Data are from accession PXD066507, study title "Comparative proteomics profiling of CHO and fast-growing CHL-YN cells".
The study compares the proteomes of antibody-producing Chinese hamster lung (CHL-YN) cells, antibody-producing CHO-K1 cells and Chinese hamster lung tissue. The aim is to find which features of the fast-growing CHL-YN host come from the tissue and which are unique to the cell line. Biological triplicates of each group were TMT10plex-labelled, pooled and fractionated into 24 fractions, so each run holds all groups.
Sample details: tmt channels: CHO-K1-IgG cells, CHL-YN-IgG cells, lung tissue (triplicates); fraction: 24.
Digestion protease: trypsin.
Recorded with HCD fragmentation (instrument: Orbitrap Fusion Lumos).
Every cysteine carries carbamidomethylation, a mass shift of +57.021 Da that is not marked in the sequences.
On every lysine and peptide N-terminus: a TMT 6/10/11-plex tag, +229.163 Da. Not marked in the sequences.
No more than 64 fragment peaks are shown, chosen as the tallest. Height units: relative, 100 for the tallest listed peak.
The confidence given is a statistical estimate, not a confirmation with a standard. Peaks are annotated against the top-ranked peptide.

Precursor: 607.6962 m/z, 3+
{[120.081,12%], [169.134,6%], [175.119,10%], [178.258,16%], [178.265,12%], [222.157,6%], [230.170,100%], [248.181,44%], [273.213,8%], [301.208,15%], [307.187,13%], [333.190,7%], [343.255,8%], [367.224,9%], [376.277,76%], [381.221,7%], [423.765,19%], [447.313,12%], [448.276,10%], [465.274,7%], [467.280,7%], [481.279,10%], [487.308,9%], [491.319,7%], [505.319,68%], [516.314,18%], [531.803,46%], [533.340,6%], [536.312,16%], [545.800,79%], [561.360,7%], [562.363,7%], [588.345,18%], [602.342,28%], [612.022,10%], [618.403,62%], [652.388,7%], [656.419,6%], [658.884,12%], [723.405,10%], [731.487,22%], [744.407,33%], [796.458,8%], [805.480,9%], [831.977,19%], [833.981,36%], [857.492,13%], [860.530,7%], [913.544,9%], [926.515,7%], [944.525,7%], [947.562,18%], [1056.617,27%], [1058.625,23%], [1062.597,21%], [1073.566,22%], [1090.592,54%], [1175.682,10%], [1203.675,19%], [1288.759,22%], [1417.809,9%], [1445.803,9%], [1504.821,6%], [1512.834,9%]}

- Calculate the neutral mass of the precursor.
  1820.067 Da, where the mass equals 3 times (m/z − 1.00728).

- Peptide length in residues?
  Length: 11 residues.

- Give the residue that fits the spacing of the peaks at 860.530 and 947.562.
  Taking the difference yields 87.032, in agreement with serine (S), residue mass 87.032.

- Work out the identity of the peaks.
  376.277 y1+ | 505.319 y2+ | 618.403 y3+ | 731.487 y4+ | 860.530 y5+ | 947.562 y6+ | 533.340 b2+ | 381.221 b4++ | 481.279 b6++ | 1090.592 b7+ | 545.800 b7++ | 1203.675 b8+ | 602.342 b8++ | 658.884 b9++ | 1445.803 b10+ | 723.405 b10++ | 487.308 y2-H2O+ | 516.314 b2-NH3+ | 307.187 b3-NH3++ | 744.407 b4-NH3+ | 857.492 b5-NH3+ | 944.525 b6-NH3+ | 1073.566 b7-NH3+ | 1062.597 a7+ | 1175.682 a8+ | 1417.809 a10+ | 120.081 imm F | 230.170 tag ion

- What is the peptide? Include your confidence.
    FRPMISEIIEK | 99%

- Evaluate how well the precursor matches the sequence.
  Calculated m/z: 607.6951; error: +1.8 ppm.

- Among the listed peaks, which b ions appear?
  b2, b4, b6, b7, b8, b9 and b10.

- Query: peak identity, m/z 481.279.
  The signal at m/z 481.279 corresponds to b6++, namely the first 6 residues (FRPMIS), charge 2+.